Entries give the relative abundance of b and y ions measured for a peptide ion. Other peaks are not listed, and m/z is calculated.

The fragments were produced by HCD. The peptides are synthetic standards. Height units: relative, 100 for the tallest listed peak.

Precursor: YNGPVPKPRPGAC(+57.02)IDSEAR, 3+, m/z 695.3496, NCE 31
	175.119: 6.0 [y1]
	246.156: 14.0 [y2]
	278.114: 6.0 [b2]
	335.135: 4.0 [b3]
	462.231: 9.0 [y4]
	531.256: 1.0 [b5]
	664.822: 23.0 [y12++]
	690.342: 1.0 [y6]
	728.870: 3.0 [y13++]
	777.396: 100.0 [y14++]
	811.909: 3.0 [b15++]
	826.930: 7.0 [y15++]
	850.372: 1.0 [y7]
	853.457: 2.0 [b8]
	875.457: 15.0 [y16++]
	903.968: 26.0 [y17++]
	919.946: 2.0 [b17++]
	960.989: 5.0 [y18++]
	1075.484: 4.0 [y10]

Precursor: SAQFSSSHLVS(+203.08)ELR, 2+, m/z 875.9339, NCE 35
	159.076: 67.0 [b2]
	175.119: 43.0 [y1]
	287.135: 95.0 [b3]
	288.203: 100.0 [y2]
	434.203: 10.0 [b4]
	521.235: 10.0 [b5]
	707.357: 34.0 [y4]
	806.425: 28.0 [y5]
	832.358: 15.0 [b8]
	919.509: 39.0 [y6]
	945.442: 37.0 [b9]
	1044.511: 31.0 [b10]
	1056.568: 38.0 [y7]
	1143.600: 42.0 [y8]
	1230.632: 56.0 [y9]
	1317.664: 94.0 [y10]
	1464.733: 54.0 [y11]

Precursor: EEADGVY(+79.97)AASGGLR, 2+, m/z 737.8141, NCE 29
	175.119: 5.0 [y1]
	259.092: 18.0 [b2]
	288.203: 1.0 [y2]
	330.130: 4.0 [b3]
	345.224: 3.0 [y3]
	402.246: 15.0 [y4]
	445.157: 3.0 [b4]
	487.229: 6.0 [y9++]
	489.278: 26.0 [y5]
	502.178: 2.0 [b5]
	515.740: 12.0 [y10++]
	560.315: 23.0 [y6]
	573.253: 9.0 [y11++]
	601.246: 3.0 [b6]
	608.772: 4.0 [y12++]
	631.352: 38.0 [y7]
	874.382: 100.0 [y8]
	973.450: 12.0 [y9]
	1030.472: 37.0 [y10]
	1145.499: 19.0 [y11]
	1216.536: 12.0 [y12]